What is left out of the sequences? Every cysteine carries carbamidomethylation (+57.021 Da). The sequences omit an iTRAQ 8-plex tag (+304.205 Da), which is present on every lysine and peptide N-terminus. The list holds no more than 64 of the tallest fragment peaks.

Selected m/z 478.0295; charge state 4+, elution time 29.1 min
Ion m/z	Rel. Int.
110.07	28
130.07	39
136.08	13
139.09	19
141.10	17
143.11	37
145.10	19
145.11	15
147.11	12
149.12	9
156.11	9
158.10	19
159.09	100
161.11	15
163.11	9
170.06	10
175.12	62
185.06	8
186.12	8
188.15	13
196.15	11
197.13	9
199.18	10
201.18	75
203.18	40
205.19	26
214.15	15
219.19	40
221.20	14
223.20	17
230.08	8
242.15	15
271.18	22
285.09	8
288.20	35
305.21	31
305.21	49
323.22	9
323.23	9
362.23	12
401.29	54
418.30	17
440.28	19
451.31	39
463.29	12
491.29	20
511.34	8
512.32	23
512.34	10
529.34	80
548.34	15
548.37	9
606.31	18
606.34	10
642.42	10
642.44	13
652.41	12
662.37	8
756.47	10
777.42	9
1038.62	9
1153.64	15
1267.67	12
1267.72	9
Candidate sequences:
  WDKDNLQILR (confident)
Chemical formula: C72[13C]14H141N23[15N]2O23 | Monoisotopic mass: 1908.1043 Da | Mass error: -8.0 ppm | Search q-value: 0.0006 | Source protein: N-alpha-acetyltransferase 15, NatA auxiliary subunit (NAA15, A0ABI7VRR0) | Organism: Felis catus | Precursor neutral mass: 1908.089 Da | Order not fixed by the main ion series: none
Labelled peaks:
  175.12 y1
  288.20 y2
  401.29 y3
  529.34 y4
  642.42 y5
  756.47 y6
  652.41 y8++
  491.29 b1
  606.31 b2
  1038.62 b3
  1153.64 b4
  1267.67 b5
  271.18 y2-NH3
  512.32 y4-NH3
  463.29 a1
  662.37 int(KDN)
  159.09 W immonium
  305.21 intact tag

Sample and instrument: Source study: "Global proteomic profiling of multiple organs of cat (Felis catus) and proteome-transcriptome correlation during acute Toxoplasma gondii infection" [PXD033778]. Organism: Felis catus. Sample details: time: 7 days post-infection. The digest was prepared with trypsin. Spectra from TripleTOF 5600.